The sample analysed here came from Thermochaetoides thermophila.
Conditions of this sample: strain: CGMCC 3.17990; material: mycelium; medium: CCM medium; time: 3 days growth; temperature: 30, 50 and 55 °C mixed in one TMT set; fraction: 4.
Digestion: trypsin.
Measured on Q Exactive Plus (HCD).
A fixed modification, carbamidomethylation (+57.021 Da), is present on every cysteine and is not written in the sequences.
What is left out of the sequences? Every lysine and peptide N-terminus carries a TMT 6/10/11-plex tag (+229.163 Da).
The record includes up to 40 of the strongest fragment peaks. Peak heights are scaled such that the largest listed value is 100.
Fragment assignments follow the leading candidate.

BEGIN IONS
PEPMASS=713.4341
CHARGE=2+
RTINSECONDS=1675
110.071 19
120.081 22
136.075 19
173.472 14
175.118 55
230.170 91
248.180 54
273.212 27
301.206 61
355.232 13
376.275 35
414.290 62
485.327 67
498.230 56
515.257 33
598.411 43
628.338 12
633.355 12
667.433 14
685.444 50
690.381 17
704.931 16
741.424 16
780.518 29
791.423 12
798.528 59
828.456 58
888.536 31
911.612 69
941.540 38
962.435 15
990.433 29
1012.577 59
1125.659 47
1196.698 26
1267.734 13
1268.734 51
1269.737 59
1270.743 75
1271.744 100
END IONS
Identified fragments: y1 = 175.118; intact tag = 230.170; a1 = 273.212; b1 = 301.206; b2 = 414.290; b3 = 485.327; y4-NH3 = 498.230; y4 = 515.257; b4 = 598.411; y5 = 628.338; b5-H2O = 667.433; b5 = 685.444; y6 = 741.424; b6-H2O = 780.518; b6 = 798.528; y7 = 828.456; b7 = 911.612; y8 = 941.540; y9 = 1012.577; y10 = 1125.659
Leading candidate: ALAISLLPNER - 99%
PTMs: only the fixed ones
Elemental formula: C61[13C]4H113N16[15N]O18
Mass error: -1.2 ppm
Share of listed intensity explained: 60%
Bonds covered: 8 of 10
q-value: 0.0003
Protein match: Selenoprotein O (CTHT_0006020, G0RYA7)
Protein positions: 316-326
Observed mass: 1424.854 Da
Residues the ladder does not order: P8-E10